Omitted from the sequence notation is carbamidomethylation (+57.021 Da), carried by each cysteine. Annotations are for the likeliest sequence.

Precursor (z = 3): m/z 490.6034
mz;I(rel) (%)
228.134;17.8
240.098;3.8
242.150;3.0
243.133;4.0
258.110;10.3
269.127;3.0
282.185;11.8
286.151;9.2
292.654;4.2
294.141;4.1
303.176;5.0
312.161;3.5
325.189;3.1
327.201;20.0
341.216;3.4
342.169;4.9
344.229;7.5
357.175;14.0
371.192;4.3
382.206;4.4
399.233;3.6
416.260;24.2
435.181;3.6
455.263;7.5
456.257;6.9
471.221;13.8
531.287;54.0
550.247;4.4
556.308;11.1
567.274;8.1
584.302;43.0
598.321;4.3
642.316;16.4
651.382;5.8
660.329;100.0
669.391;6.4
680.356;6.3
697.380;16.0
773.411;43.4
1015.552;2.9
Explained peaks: 303.18 y2 +QR, 416.26 y3 +L, 531.29 y4 +D, 660.33 y5 +E, 773.41 y6 +I, 228.13 b2 +LN, 327.20 b3 +V, 455.26 b4 +Q, 584.30 b5 +E, 697.38 b6 +I, 286.15 y2-NH3, 399.23 y3-NH3, 642.32 y5-H2O, 567.27 b5-NH3, 680.36 b6-NH3, 556.31 a5, 669.39 a6, 240.10 internal-QE-H2O, 242.15 internal-LQ, 243.13 internal-EI, 258.11 internal-QE, 357.18 internal-VQE, 371.19 internal-QEI, 471.22 internal-NVQE
ID: LNVQEIIEDLQR
Posterior probability: 0.99
Mods: none
Molecular formula: C63H108N18O22
Calculated monoisotopic mass: 1468.7886 Da
Precursor error: -0.1 ppm
Backbone bonds with an ion: 9 of 11
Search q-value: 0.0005
Protein: MIOREX complex component 6 (MRX6, P48564)
Organism: Saccharomyces cerevisiae
Stretches of unproven order: L1-N2, Q11-R12

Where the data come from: The sample under study is from Saccharomyces cerevisiae. Recorded for this sample: material: mitochondria. Proteolytic enzyme: trypsin. MS instrument: impact II. Note that fragments of known charge are reported as if singly charged.